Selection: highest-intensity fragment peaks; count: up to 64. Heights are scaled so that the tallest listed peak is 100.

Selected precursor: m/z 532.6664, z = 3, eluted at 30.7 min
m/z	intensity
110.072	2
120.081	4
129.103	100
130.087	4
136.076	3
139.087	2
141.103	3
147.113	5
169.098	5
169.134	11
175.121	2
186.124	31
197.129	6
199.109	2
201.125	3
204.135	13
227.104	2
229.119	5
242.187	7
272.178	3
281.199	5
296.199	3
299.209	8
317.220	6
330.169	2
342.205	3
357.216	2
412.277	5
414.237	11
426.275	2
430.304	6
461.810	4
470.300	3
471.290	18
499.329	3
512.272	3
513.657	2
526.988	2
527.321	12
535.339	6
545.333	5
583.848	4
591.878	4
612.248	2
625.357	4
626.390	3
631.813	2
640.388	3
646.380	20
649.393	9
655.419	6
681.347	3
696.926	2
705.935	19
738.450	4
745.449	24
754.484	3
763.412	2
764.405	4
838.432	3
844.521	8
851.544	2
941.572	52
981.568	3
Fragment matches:
- 147.113: y1
- 204.135: y2
- 317.220: y3
- 430.304: y4
- 545.333: y5
- 646.380: y6
- 745.449: y7
- 844.521: y8
- 941.572: y9
- 471.290: y9++
- 535.339: y10++
- 591.878: y11++
- 649.393: y12++
- 705.935: y13++
- 513.657: y14+++
- 186.124: b2
- 299.209: b3
- 414.237: b4
- 527.321: b5
- 655.419: b6
- 851.544: b8
- 426.275: b8++
- 583.848: b11++
- 640.388: b12++
- 696.926: b13++
- 129.103: y1-H2O
- 130.087: y1-NH3
- 169.098: b2-NH3
- 281.199: b3-H2O
- 141.103: b3-H2O++
- 199.109: b4-NH3++
- 499.329: a5
- 526.988: p-NH3+++
- 169.134: int(PV-CO)
- 197.129: int(PV)
- 201.125: int(VT)
- 229.119: int(ID)
- 242.187: int(KI)
- 296.199: int(PVV)
- 330.169: int(TDL)
- 342.205: int(IDL)
- 357.216: int(KID)
- 470.300: int(KIDL)
- 512.272: int(PVVTD)
- 625.357: int(PVVTDL)
Candidates, best first: {"GKIDLKPVVTDLLGK": "almost certain"}
Modified residues: none; Monoisotopic mass: 1594.9658 Da; Precursor error: +7.2 ppm; Share of listed intensity explained: 89%; Bonds covered: 14 of 14; Protein: Uncharacterized protein (DVU_3330, Q725U5); Precursor neutral mass: 1594.977 Da; Order taken from the database: none

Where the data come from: Species in the dataset: Nitratidesulfovibrio vulgaris str. Hildenborough and Methanococcus maripaludis S2. Experimental condition: material: whole cells; medium: CCMA medium, anaerobic, 37 °C; time: stationary phase. Digest: trypsin. Tandem mass spectra were obtained on Orbitrap Exploris 480 by means of HCD fragmentation.